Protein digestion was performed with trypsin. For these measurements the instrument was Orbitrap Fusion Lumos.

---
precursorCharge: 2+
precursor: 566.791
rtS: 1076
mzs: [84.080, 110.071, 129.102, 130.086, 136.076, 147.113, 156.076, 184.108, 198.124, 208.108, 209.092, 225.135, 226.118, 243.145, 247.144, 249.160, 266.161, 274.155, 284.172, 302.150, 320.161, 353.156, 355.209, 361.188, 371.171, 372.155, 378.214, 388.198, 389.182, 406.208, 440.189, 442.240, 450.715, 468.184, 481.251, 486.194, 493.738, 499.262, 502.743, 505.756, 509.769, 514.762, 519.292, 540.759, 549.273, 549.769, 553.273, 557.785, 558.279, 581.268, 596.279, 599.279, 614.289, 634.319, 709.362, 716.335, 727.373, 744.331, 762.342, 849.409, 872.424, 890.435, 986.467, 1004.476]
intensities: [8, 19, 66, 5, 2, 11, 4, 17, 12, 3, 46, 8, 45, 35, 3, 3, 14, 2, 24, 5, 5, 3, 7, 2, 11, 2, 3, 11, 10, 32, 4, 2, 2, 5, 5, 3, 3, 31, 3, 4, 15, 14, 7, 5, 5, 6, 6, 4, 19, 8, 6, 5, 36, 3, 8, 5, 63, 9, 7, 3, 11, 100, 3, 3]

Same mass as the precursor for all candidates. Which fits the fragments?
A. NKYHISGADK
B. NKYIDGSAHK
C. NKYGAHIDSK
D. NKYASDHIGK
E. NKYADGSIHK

Which one? B, NKYIDGSAHK. Matched b and y ions: 8 for A, 16 for B, 8 for C, 8 for D and 10 for E.

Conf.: almost certain, 99%
Annotation: 147.113 y1, 284.172 y2, 355.209 y3, 442.240 y4, 499.262 y5, 614.289 y6, 727.373 y7, 890.435 y8, 509.769 y9^2+, 243.145 b2, 406.208 b3, 519.292 b4, 634.319 b5, 849.409 b8, 986.467 b9, 493.738 b9^2+, 129.102 y1-18, 130.086 y1-17, 266.161 y2-18, 481.251 y5-18, 596.279 y6-18, 709.362 y7-18, 872.424 y8-18, 225.135 b2-18, 226.118 b2-17, 388.198 b3-18, 389.182 b3-17, 378.214 a3, 557.785 parent-18^2+, 558.279 parent-17^2+, 353.156 GSAH internal, 84.080 Imm-K-17, 110.071 Imm-H, 136.076 Imm-Y